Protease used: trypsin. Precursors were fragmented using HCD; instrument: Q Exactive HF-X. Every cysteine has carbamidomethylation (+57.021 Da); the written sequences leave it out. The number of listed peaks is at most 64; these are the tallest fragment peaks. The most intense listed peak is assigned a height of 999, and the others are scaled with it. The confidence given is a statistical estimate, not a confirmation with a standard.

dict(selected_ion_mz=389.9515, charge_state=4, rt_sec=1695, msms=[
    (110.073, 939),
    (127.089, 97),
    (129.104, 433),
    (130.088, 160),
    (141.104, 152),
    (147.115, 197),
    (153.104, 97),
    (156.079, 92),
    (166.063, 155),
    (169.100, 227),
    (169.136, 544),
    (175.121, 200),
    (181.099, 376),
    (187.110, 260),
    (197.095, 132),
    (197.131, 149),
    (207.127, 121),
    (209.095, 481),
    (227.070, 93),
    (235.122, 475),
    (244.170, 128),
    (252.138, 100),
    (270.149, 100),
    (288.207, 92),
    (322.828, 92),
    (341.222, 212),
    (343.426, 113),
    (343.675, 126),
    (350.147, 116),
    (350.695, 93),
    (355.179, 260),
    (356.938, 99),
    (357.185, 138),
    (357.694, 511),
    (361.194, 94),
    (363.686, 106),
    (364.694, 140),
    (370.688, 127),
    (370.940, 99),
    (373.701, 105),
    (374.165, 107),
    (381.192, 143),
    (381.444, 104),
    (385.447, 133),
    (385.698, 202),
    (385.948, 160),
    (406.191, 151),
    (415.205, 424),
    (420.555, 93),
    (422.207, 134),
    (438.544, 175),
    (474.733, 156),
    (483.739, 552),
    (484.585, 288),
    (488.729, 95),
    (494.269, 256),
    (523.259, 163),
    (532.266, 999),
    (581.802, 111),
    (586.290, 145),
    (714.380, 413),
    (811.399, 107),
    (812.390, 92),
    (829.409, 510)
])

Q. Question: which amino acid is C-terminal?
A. K, that is, lysine.

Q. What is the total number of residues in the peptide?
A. 14 residues in total.

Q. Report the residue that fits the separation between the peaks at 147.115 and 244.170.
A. gap=97.055; residue=proline (P); residue mass=97.053

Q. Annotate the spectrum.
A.
- imm. H, 110.07
- y1-H2O+, 129.10
- y1-NH3+, 130.09
- y1+, 147.12
- a2+, 187.11
- b2-H2O+, 197.10
- y2+, 244.17
- y3+, 341.22
- y6++, 357.69
- y13++++, 361.19
- b7-H2O++, 364.69
- b7++, 373.70
- int(GCR), 374.17
- parent-H2O++++, 385.45
- parent-NH3++++, 385.70
- parent-NH3++++ iso1, 385.95
- b11+++, 406.19
- b8++, 422.21
- b12+++, 438.54
- y8++, 474.73
- b5-H2O+, 494.27
- y9++, 523.26
- y6+, 714.38
- y7+, 811.40

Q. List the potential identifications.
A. DVTPVPHN[Ammonia-loss]GCRPPK
How sure: strong